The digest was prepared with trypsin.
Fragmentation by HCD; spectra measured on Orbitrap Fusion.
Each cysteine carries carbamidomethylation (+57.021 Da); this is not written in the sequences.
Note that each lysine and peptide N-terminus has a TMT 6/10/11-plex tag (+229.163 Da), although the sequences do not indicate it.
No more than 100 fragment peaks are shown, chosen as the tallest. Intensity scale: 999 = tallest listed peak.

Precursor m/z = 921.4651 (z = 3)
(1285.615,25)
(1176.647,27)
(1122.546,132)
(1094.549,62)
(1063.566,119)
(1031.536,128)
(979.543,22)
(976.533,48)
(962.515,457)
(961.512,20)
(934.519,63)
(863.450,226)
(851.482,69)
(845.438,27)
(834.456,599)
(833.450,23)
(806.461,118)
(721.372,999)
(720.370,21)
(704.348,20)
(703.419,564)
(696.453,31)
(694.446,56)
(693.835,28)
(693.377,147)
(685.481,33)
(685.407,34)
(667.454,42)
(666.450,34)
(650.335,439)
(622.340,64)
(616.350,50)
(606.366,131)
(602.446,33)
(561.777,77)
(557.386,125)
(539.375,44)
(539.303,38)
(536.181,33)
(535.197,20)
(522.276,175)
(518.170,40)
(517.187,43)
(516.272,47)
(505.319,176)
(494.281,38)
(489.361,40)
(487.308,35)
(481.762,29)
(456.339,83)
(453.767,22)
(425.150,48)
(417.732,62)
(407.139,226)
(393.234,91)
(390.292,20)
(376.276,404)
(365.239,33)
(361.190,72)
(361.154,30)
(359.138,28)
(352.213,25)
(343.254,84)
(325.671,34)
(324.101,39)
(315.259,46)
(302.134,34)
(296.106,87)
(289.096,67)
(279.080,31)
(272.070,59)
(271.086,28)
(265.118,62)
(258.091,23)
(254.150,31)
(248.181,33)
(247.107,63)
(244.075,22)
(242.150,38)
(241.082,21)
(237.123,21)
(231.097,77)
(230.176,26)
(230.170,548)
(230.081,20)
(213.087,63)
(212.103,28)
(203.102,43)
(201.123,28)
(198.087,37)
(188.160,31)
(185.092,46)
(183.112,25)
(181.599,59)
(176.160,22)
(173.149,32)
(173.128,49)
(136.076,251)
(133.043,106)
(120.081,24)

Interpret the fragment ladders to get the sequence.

The precursor's neutral mass is 2761.373 Da, given m/z 921.4651 and charge 3+.

y ions in order from the C-terminus, measured from water plus a proton (19.018):
y1 376.276: +357.258 = K(+229.16)
y2 505.319: +129.043 = E
y3 606.366: +101.047 = T
y4 703.419: +97.053 = P
y5 863.450: +160.031 = C(+57.02)
y6 976.533: +113.083 = L/I
y7 1063.566: +87.033 = S
y8 1176.647: +113.081 = L/I
Last y ion to MH+: 1585.73 = an unassigned stretch

b series, N-terminal residue first, counted from a proton (1.007):
b1 393.234: +392.227 = Y with the terminal +229.16
b2 522.276: +129.042 = E
b3 650.335: +128.059 = Q
b4 721.372: +71.037 = A
b5 834.456: +113.084 = L/I
b6 962.515: +128.059 = Q
b7 1122.546: +160.031 = C(+57.02)
b8 1285.615: +163.069 = Y

Across the two ladders, b 1285.615 to the complement of y 1176.647: 301.13 = a gap that fits D + W (order open)

The steps fix YEQALQCY[301.13 Da]LSLCPTEK, where a mass stands for residues that they leave open. L = Leu or Ile.

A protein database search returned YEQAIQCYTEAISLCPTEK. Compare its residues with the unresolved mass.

301.13 = TEA (calculated 301.127)
The peptide's calculated mass is 2761.371 Da.

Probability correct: 99%
Interpreted peaks: 133.04 = immonium C(cam); 136.08 = immonium Y; 173.13 = int(IS-CO); 183.11 = int(IS-H2O); 201.12 = int(IS); 203.10 = int(TE-CO); 213.09 = int(TE-H2O); 230.17 = whole tag; 231.10 = int(TE); 237.12 = int(YT-CO); 242.15 = int(IQ); 247.11 = int(YT-H2O); 258.09 = int(CP); 265.12 = int(YT); 289.10 = int(QC); 296.11 = int(CY-CO); 302.13 = int(TEA); 324.10 = int(CY); 352.21 = y(4)²⁺; 359.14 = int(CPT); 361.15 = int(SLC); 365.24 = a(1); 376.28 = y(1); 393.23 = b(1); 407.14 = int(CYT-H2O); 425.15 = int(CYT); 487.31 = y(2)-H2O; 494.28 = a(2); 505.32 = y(2); 522.28 = b(2); 606.37 = y(3); 622.34 = a(3); 650.34 = b(3); 685.41 = y(4)-H2O; 693.38 = a(4); 703.42 = y(4); 704.35 = b(4)-NH3; 721.37 = b(4); 806.46 = a(5); 834.46 = b(5); 845.44 = y(5)-H2O; 863.45 = y(5); 934.52 = a(6); 962.52 = b(6); 976.53 = y(6); 1063.57 = y(7); 1094.55 = a(7); 1122.55 = b(7); 1176.65 = y(8); 1285.62 = b(8)